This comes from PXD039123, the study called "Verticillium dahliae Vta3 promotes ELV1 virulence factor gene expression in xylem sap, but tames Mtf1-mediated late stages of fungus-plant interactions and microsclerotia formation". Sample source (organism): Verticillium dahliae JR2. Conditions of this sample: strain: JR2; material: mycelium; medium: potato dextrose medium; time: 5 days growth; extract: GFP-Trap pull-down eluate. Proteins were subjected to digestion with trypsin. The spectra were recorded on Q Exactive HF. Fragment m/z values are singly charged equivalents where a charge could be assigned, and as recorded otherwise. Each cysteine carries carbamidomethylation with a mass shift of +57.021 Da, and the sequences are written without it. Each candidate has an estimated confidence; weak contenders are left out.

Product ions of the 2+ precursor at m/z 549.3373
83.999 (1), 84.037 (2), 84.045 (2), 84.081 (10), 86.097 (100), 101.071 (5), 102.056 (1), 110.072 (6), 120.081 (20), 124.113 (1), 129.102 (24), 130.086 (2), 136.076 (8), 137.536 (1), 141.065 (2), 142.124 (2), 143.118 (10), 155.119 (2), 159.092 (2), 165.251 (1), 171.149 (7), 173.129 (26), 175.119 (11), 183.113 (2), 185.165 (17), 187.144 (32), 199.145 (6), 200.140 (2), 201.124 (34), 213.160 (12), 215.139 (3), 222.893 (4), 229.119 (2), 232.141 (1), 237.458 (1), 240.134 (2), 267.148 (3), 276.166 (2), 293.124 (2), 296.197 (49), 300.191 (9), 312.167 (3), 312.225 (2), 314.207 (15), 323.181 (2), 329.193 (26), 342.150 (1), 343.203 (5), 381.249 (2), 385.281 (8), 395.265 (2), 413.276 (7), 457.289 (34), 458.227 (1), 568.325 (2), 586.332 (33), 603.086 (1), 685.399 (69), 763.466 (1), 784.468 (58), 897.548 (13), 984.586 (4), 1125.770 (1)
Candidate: LSIVVEKPGR (confidence 0.99)
Mods: none | Chemical formula: C49H88N14O14 | Precursor error: -0.4 ppm | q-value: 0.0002 | From protein: Mitochondrial acidic protein MAM33 (BJF96_g5772, A0A2J8C1J4) | Location: 195-204 | Species: Verticillium dahliae
Peak labels:
84.05 immonium E-18
84.08 immonium K-17
86.10 immonium L/I
102.06 immonium E
171.15 VV-28 internal
173.13 a2
175.12 y1
183.11 b2-18
185.17 IV-28 internal
199.15 VV internal
201.12 b2
213.16 IV internal
229.12 VE internal
232.14 y2
296.20 b3-18
300.19 SIV internal
312.17 y3-17
314.21 b3
329.19 y3
343.20 y6^2
385.28 a4
395.27 b4-18
413.28 b4
457.29 y4
568.33 y5-18
586.33 y5
685.40 y6
784.47 y7
897.55 y8
984.59 y9